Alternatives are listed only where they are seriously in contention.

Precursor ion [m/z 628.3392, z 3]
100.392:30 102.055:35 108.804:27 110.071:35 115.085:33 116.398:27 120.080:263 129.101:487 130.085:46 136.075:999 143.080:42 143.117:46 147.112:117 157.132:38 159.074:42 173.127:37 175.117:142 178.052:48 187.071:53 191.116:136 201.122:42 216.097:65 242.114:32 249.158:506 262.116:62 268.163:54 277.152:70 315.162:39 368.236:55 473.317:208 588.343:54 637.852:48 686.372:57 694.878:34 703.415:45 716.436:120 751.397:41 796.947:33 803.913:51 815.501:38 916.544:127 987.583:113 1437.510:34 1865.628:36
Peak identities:
* 175.117 = y1
* 473.317 = y4
* 588.343 = y5
* 716.436 = y6
* 815.501 = y7
* 916.544 = y8
* 987.583 = y9
* 637.852 = y12++
* 694.878 = y13++
* 803.913 = y15++
* 277.152 = b2
* 249.158 = a2
* 115.085 = int. AA-CO
* 143.080 = int. AA
* 159.074 = int. DA-CO
* 173.127 = int. TV-CO
* 187.071 = int. DA
* 201.122 = int. TV
* 216.097 = int. NT
* 262.116 = int. FN
* 315.162 = int. DKA
* 120.080 = imm. F
* 136.075 = imm. Y
Assignment: YLAFNTDAATVKDKAVR
Certainty: 0.90
PTMs: none
Elemental formula: C84H135N23O26
Calculated monoisotopic mass: 1881.9949 Da
Share of listed intensity explained: 69%
Bonds covered: 10 of 16
From protein: Lipoprotein oligopeptide binding protein (SCO1655, Q9RJ53)
Species: Streptomyces coelicolor
Measured neutral mass: 1881.996 Da

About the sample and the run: The sample comes from Streptomyces coelicolor A3(2). The study tests whether the antibiotic-responsive transcription factor WblC (WhiB7) changes the protein composition of ribosomes during tetracycline stress in Streptomyces coelicolor. 70S ribosome fractions from untreated wild type, tetracycline-treated wild type and tetracycline-treated ΔwblC cells were compared by label-free quantitative proteomics. Conditions of this sample: strain: A3(2); material: 70S ribosome fraction; genotype: wild type; treatment: untreated. Proteins were digested with trypsin. Spectra were recorded on Q Exactive using HCD fragmentation.